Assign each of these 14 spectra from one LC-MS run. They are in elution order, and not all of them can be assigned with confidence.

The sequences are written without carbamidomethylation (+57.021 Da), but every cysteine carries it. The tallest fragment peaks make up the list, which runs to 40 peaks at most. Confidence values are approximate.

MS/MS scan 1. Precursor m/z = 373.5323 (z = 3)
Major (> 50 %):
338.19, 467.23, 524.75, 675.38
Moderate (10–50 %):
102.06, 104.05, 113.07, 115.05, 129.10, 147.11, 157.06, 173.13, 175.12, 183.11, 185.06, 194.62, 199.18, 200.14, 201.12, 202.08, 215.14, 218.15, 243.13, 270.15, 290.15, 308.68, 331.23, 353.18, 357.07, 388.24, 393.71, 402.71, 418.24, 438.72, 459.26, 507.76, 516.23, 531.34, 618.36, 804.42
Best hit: SNLEGSLKDR [firm]
Annotation: y_6 (675.38) | y_6 2+ (338.19) | y_7-H2O 2+ (393.71) | y_1 (175.12) | y_9-NH3 2+ (507.76) | b_2 (202.08) | y_7 2+ (402.71) | y_3 (418.24) | y_7 (804.42) | y_8 2+ (459.26) | imm(E) (102.06) | y_2 (290.15) | b_2-NH3 (185.06) | y_5 (618.36)

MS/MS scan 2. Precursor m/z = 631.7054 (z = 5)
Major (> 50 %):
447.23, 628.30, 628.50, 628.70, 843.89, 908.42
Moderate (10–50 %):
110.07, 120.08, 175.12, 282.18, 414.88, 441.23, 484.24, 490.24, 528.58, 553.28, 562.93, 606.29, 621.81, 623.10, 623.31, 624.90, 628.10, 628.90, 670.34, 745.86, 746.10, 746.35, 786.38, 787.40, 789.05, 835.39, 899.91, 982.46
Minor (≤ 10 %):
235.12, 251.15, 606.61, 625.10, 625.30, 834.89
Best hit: ENEGRRPFKIDNDDEPHTSKRDEVDR [tentative]
Annotation: y_11 3+ (447.23) | p-NH3 5+ (628.30) | p-NH3 5+ isotope (628.50) | b_15 2+ (908.42) | b_14 2+ (843.89) | p-NH3 5+ 2nd isotope (628.70) | y_11 2+ (670.34) | p-NH3 5+ 3rd isotope (628.90) | y_9 2+ (553.28) | b_13 2+ (786.38) | p-H2O 5+ (628.10) | y_1 (175.12) | y_10 2+ (621.81) | y_13 3+ (528.58) | b_14 3+ (562.93) | y_10 3+ (414.88) | imm(F) (120.08) | b_15-NH3 2+ (899.91) | y_12 3+ (490.24) | imm(H) (110.07) | b_14-NH3 2+ (835.39) | internal PH (235.12) | b_14-H2O 2+ (834.89)

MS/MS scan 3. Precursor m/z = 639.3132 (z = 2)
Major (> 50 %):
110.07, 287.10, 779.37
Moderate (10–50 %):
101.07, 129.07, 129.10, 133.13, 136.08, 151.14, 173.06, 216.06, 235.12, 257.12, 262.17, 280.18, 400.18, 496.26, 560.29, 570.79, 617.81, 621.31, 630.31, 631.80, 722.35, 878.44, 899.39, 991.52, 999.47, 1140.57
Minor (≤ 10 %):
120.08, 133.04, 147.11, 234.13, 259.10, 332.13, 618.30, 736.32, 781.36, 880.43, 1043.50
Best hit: [Carbamyl]-DGALVGTACKDK [firm]
Annotation: b_3 (287.10) | y_7 (779.37) | b_4 (400.18) | y_8 (878.44) | b_2 (216.06) | p-H2O 2+ (630.31) | y_9 (991.52) | y_11 2+ (560.29) | y_1-H2O (129.10) | y_6 (722.35) | internal GA-CO (101.07) | y_5 (621.31) | b_10-NH3 (999.47) | internal GA (129.07) | y_9 2+ (496.26) | imm(C(cam)) (133.04) | a_3 (259.10) | y_1 (147.11)

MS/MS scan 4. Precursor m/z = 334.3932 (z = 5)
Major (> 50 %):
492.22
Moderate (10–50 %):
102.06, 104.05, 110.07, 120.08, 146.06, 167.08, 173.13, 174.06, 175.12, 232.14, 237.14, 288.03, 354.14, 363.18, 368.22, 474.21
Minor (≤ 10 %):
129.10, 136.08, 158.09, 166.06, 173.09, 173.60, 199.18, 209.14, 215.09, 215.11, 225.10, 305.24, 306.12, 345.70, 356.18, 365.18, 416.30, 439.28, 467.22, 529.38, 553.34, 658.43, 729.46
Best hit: HSELVHVHAELLRK [firm]
Annotation: imm(H) (110.07) | y_9 3+ (368.22) | imm(E) (102.06) | b_3 (354.14) | b_4 (467.22) | b_2 (225.10) | y_4 (529.38) | y_1-H2O (129.10) | y_5 (658.43) | y_3 (416.30) | y_6 (729.46)

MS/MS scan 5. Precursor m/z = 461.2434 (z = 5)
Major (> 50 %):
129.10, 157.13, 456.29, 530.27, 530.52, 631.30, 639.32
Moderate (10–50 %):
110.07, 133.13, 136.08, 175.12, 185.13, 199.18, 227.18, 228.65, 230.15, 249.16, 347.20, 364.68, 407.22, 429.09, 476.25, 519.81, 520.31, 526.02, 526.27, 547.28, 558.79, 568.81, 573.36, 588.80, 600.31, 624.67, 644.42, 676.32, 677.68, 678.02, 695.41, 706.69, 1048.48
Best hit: ALSCLRNPLTKEDKEAETAR [firm]
Annotation: a_2 (157.13) | y_11 2+ (639.32) | y_5 (547.28) | y_18 3+ (706.69) | b_2 (185.13) | y_4 (476.25) | y_3 (347.20) | y_1 (175.12) | y_17 3+ isotope (678.02) | y_10 2+ (588.80) | y_6 (676.32) | y_17 3+ (677.68) | y_9 (1048.48)

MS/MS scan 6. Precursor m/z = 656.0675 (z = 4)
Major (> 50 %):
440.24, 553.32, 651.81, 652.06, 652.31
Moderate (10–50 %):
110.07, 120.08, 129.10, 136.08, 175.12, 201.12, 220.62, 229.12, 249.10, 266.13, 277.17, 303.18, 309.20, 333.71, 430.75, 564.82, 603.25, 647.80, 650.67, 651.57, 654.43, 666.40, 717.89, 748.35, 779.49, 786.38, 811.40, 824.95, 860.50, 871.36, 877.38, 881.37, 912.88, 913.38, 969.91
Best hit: QHICDECGKHFSQGSALILHQR [good]
Annotation: p-NH3 4+ isotope (652.06) | y_4 (553.32) | p-NH3 4+ 2nd isotope (652.31) | p-NH3 4+ (651.81) | y_3 (440.24) | y_5 (666.40) | b_2-NH3 (249.10) | imm(H) (110.07) | b_16-NH3 2+ (913.38) | b_17-NH3 2+ (969.91) | p-H2O 4+ (651.57) | imm(F) (120.08) | y_6 (779.49) | y_1 (175.12) | y_5 2+ (333.71) | b_2 (266.13) | y_2 (303.18) | y_3 2+ (220.62) | y_19 3+ (748.35) | y_4 2+ (277.17) | b_16-H2O 2+ (912.88)

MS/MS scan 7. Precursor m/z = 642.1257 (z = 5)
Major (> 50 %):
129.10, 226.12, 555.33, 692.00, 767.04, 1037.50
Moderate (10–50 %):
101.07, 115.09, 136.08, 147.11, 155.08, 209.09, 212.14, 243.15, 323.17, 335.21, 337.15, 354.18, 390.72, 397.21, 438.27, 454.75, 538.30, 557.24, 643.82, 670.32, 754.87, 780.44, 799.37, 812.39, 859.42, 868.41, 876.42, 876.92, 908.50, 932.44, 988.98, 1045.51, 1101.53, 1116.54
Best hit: KIGQQPQQPGAPPQQDYTKAWEEYYKK [firm]
Annotation: internal QP (226.12) | y_1-H2O (129.10) | y_16 3+ (692.00) | y_16 2+ (1037.50) | b_5 (555.33) | y_19 3+ (767.04) | b_7 (780.44) | internal PG (155.08) | imm(Q) (101.07) | imm(Y) (136.08) | internal PPQ (323.17) | internal QQP (354.18) | y_15 2+ (988.98) | y_13 2+ isotope (876.92) | y_12 2+ (812.39) | b_8 (908.50) | b_5-NH3 (538.30) | y_8 (1116.54) | y_13 2+ (876.42) | y_1 (147.11) | y_7 (1045.51) | b_8 2+ (454.75) | y_11 2+ (754.87) | y_3 (438.27) | b_7 2+ (390.72) | y_18 2+ (1101.53) | y_6 (859.42)

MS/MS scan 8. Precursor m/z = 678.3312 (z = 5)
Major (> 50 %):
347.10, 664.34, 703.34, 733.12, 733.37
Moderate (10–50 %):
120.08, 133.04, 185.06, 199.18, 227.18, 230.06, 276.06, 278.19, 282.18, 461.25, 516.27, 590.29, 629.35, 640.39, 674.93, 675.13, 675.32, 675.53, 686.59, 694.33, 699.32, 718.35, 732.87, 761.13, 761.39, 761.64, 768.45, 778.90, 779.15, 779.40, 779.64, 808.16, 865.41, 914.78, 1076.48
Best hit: CDAISVLEKEHDYRDEHFDFIQSHIRK [good]
Annotation: b_3 (347.10) | y_15 3+ (664.34) | b_2 (276.06) | p-NH3 5+ isotope (675.13) | y_12 2+ isotope (779.40) | imm(F) (120.08) | p-NH3 5+ 3rd isotope (675.53) | a_1 (133.04) | y_6 (768.45) | y_5 (640.39) | p-NH3 5+ (674.93) | y_12 2+ (778.90) | p-NH3 5+ 2nd isotope (675.32) | b_12 2+ (699.32) | y_21 3+ (914.78)
Looks chimeric with: LLSDSLPPSTGTFQEAQSR (3+, m/z 678.68): b_2 (227.18) | y_4 (461.25) | b_5 (516.27) | y_5 (590.29) | b_6 (629.35) | y_6 (718.35) | y_7 (865.41)

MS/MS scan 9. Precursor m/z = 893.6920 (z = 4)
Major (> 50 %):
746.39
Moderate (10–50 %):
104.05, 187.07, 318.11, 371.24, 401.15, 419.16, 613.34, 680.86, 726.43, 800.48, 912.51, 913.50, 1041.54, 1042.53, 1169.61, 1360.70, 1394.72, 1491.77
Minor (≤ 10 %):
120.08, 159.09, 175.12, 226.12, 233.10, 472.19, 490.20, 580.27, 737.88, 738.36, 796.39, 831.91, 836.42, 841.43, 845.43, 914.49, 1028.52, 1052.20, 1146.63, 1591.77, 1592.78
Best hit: ADMTASGSPDYGQPHKINPLPPQQEWINQPVR [good]
Annotation: y_12 2+ (746.39) | y_12 (1491.77) | imm(M) (104.05) | y_7 (912.51) | y_5 (613.34) | y_11 (1394.72) | y_6 (726.43) | y_8 (1041.54) | b_4 (419.16) | b_4-H2O (401.15) | y_9 (1169.61) | y_3 (371.24) | b_3 (318.11) | b_2 (187.07) | b_5 (490.20) | b_5-H2O (472.19) | imm(W) (159.09) | internal MT (233.10) | y_12-NH3 2+ (737.88) | internal QP (226.12) | internal PPQQE (580.27) | y_1 (175.12)

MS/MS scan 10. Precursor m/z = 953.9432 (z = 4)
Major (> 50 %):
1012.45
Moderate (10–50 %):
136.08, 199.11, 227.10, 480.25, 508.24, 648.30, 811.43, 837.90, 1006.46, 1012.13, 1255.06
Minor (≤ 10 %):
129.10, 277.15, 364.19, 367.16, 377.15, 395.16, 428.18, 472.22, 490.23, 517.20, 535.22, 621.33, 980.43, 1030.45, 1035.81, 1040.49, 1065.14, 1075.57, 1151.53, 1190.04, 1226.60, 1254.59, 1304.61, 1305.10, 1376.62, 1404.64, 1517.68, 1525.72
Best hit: GSSYLISAPEGGSVECVDQHSQGTGAYYMETYLKK [tentative]
Annotation: y_27 3+ (1012.13) | imm(Y) (136.08) | b_5 (508.24) | a_5 (480.25) | y_25 2+ (1404.64) | b_5-H2O (490.23) | b_4-H2O (377.15) | y_28 3+ (1035.81) | y_1-H2O (129.10) | b_4 (395.16) | y_21 2+ (1254.59) | y_27 2+ (1517.68) | b_6 (621.33) | y_20 2+ (1190.04) | internal PEGGS (428.18) | a_4 (367.16) | internal SYL (364.19)

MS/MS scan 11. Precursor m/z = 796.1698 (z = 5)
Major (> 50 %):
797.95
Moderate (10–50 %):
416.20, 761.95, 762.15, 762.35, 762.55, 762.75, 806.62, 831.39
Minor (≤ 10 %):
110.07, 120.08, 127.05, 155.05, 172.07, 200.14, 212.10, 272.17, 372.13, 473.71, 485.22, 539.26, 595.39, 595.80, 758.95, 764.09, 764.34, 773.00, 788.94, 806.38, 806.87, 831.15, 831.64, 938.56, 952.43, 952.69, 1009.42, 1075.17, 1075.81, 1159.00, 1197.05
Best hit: GNPNCLVGIGEHIWLGEIDENSFHNIDDPNCERR [tentative]
Annotation: y_6 2+ (416.20) | y_32 5+ 2nd isotope (762.35) | y_32 5+ isotope (762.15) | y_32 5+ 3rd isotope (762.55) | y_6 (831.39) | y_32 5+ (761.95) | y_7 2+ (473.71) | b_2 (172.07) | internal PNC (372.13) | imm(H) (110.07) | y_19 2+ (1159.00) | y_16 2+ (1009.42) | imm(F) (120.08) | b_2-NH3 (155.05) | y_19 3+ (773.00) | internal PNCL (485.22)

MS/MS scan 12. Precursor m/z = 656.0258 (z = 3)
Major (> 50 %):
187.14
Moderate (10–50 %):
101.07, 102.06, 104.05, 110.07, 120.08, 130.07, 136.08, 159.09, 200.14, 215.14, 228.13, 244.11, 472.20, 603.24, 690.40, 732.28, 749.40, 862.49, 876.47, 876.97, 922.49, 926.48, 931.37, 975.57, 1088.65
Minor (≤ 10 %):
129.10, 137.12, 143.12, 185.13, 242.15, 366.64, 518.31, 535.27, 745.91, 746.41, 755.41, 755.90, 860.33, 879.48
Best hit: TLGWEPGHLLLTICTVR [good]
Annotation: a_2 (187.14) | y_15 2+ isotope (876.97) | y_12 2+ (690.40) | y_15 2+ (876.47) | b_2 (215.14) | imm(H) (110.07) | imm(W) (159.09) | y_7 (862.49) | y_6 (749.40) | y_8 (975.57) | internal GW (244.11) | y_9 (1088.65) | imm(E) (102.06) | y_13-NH3 2+ (746.41) | y_13-H2O 2+ (745.91) | y_4 (535.27) | internal PGHLL (518.31)
Looks chimeric with: HGYNMEQALGMLFWHK (3+, m/z 654.65): b_4 (472.20) | b_5 (603.24) | b_6 (732.28) | b_8 (931.37)

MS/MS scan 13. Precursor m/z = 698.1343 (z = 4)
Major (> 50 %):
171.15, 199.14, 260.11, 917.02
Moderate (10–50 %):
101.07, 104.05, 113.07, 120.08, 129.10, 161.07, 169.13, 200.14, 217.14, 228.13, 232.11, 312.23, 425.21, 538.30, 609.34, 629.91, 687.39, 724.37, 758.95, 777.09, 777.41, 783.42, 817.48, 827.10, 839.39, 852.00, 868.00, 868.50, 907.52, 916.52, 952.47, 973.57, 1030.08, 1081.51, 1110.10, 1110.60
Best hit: VVLMQCNIESVEEGVKHHLTLLLK [good]
Annotation: a_2 (171.15) | b_2 (199.14) | y_16 2+ isotope (917.02) | y_16 2+ (916.52) | y_15 2+ (852.00) | y_19 2+ isotope (1110.60) | b_3 (312.23) | y_19 2+ (1110.10) | y_13 2+ (758.95) | imm(Q) (101.07) | y_18 2+ (1030.08) | y_16-H2O 2+ (907.52) | y_1-H2O (129.10) | imm(M) (104.05) | y_11 2+ (629.91)
Looks chimeric with: NLPIMSTASVEIDDALYSR (3+, m/z 699.02): b_2 (228.13) | y_3 (425.21) | y_4 (538.30) | y_5 (609.34) | y_6 (724.37) | y_7 (839.39) | y_8 (952.47) | y_9 (1081.51)

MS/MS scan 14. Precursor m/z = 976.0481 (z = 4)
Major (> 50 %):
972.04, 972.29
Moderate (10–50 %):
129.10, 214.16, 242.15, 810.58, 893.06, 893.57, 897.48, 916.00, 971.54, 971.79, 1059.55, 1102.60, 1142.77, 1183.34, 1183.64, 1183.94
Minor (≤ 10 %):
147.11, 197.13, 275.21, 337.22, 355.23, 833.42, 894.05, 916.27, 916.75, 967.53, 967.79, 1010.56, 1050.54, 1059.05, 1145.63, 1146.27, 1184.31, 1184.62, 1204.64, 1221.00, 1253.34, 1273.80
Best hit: QIILEKEETEELKRFDDPGLMLMGFKPLVLLKK [good]
Annotation: p-NH3 4+ 2nd isotope (972.29) | p-NH3 4+ isotope (972.04) | p-NH3 4+ (971.79) | y_1-H2O (129.10) | a_2 (214.16) | p-H2O 4+ (971.54) | y_7 (810.58) | b_17 2+ isotope (1059.55) | b_2 (242.15) | y_16 2+ (893.06) | y_10 (1142.77) | y_2 (275.21) | b_3 (355.23) | y_1 (147.11) | b_17 2+ (1059.05) | b_17-NH3 2+ (1050.54) | y_11 (1273.80) | b_3-H2O (337.22)

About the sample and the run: Organism: Homo sapiens. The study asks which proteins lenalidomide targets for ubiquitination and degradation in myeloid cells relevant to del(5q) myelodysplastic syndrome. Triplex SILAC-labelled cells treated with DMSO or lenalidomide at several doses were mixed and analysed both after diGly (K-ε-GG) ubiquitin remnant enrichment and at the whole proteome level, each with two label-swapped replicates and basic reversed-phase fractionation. The sample: extract: whole proteome; method: triplex SILAC (light/medium/heavy), basic reversed-phase fractionation, Q Exactive; silac mix: light DMSO, medium lenalidomide 1 uM, heavy lenalidomide 10 uM; fraction: 09. Proteins were subjected to digestion with trypsin. Peptides were fragmented with HCD.